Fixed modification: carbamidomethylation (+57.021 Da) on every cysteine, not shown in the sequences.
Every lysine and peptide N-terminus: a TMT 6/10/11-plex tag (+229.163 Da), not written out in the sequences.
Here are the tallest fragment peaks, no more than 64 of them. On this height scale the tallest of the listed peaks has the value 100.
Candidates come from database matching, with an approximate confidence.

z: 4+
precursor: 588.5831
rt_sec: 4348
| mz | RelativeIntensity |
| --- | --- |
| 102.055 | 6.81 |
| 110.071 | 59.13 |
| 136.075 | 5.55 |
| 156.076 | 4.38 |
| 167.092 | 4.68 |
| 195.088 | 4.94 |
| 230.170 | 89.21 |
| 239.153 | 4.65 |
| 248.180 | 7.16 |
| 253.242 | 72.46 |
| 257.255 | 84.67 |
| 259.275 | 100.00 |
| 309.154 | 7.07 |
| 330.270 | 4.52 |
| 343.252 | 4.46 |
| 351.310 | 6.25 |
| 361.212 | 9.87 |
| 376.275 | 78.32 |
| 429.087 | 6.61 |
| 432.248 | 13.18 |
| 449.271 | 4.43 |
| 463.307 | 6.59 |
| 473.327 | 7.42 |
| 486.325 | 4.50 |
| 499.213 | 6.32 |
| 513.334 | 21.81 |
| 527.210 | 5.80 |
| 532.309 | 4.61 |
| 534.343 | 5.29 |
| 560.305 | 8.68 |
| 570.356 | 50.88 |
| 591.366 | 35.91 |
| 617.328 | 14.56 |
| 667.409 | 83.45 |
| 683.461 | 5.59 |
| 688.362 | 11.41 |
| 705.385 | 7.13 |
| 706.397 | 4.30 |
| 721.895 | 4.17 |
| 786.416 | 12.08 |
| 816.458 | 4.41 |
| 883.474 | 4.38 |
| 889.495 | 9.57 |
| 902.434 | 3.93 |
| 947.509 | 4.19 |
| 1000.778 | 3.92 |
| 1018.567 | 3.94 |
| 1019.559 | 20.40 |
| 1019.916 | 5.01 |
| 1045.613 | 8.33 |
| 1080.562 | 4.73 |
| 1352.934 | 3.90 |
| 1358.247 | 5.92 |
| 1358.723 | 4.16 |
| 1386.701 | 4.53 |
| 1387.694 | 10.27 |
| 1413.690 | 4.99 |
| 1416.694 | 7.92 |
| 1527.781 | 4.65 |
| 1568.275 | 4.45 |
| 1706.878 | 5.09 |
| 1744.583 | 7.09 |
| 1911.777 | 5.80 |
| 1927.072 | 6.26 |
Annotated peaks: 376.275 y1, 513.334 y2, 570.356 y3, 667.409 y4, 361.212 b1, 432.248 b2, 560.305 b3, 617.328 b4, 688.362 b5, 1045.613 b6, 721.895 b11²⁺, 786.416 b12²⁺, 532.309 a3, 486.325 internal-GAK, 527.210 internal-PGEGGE, 102.055 imm. E, 110.071 imm. H, 230.170 intact tag
Possible peptides:
- MAQGAKPGEGGELPGHK: 0.99
Mods: only the fixed ones; Elemental formula: C94[13C]12H174N25[15N]3O29S; Bonds covered: 12 of 16; Taxon: Mytilus galloprovincialis; Order not shown by the fragments: P7-G11

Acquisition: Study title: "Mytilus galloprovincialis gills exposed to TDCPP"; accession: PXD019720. Source organism: Mytilus galloprovincialis. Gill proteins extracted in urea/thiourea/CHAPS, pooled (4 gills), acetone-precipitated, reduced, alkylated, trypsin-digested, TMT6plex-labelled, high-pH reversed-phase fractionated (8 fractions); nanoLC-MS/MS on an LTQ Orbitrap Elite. Digest: trypsin. Instrument | LTQ Orbitrap Elite.